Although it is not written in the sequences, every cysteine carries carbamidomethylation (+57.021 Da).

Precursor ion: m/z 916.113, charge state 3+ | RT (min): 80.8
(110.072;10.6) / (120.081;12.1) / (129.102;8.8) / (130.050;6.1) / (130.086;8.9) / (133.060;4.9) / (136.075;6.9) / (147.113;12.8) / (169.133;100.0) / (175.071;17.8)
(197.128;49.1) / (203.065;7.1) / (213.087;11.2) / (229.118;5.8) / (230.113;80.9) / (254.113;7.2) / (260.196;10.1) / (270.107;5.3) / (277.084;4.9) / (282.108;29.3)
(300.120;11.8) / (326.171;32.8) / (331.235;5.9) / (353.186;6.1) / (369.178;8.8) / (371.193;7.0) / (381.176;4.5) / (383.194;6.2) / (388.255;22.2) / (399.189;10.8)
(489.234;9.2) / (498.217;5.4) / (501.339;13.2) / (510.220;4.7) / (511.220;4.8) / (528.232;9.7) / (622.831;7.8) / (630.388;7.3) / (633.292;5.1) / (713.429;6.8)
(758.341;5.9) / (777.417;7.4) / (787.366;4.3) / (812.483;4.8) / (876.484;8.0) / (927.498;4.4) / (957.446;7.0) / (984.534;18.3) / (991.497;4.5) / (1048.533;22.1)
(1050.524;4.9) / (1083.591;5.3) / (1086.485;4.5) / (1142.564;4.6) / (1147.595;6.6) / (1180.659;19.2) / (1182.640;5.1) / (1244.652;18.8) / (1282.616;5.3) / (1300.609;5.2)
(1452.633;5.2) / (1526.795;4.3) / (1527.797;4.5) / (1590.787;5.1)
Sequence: DSPVEYINTHGTSTPVGDVM(+15.99)ELGAIK
Confidence in the match: 99%
Elemental formula: C118H188N30O43S; Calculated monoisotopic mass: 2745.3167 Da; Protein's organism: Phaeodactylum tricornutum; Precursor neutral mass: 2745.317 Da; Order taken from the database: D1-S2, Y6-H10, G11-T14, G17-D18
Ion assignments:
mz,ion
147.113,y1
260.196,y2
331.235,y3
388.255,y4
501.339,y5
630.388,y6
777.417,y7
876.484,y8
1048.533,y10
1147.595,y11
1244.652,y12
622.831,y12++
1590.787,y16
203.065,b2
300.120,b3
399.189,b4
528.232,b5
1300.609,b25++
129.102,y1-H2O
130.086,y1-NH3
812.483,y8-CH4SO
984.534,y10-CH4SO
1180.659,y12-CH4SO
1526.795,y16-CH4SO
282.108,b3-H2O
381.176,b4-H2O
510.220,b5-H2O
175.071,a2
371.193,a4
326.171,internal PVE
369.178,internal PVGD
489.234,internal PVEY
110.072,immonium H
136.075,immonium Y
1527.797,y16-CH4SO M+1

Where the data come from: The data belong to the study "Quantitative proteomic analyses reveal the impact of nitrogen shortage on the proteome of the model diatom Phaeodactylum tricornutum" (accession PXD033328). Sample organism: Phaeodactylum tricornutum. Experimental condition: strain: Pt1 CCMP2561; material: cells; time: 7 days. Cleavage enzyme: trypsin. Fragmentation was carried out by HCD, with Q Exactive HF as the instrument.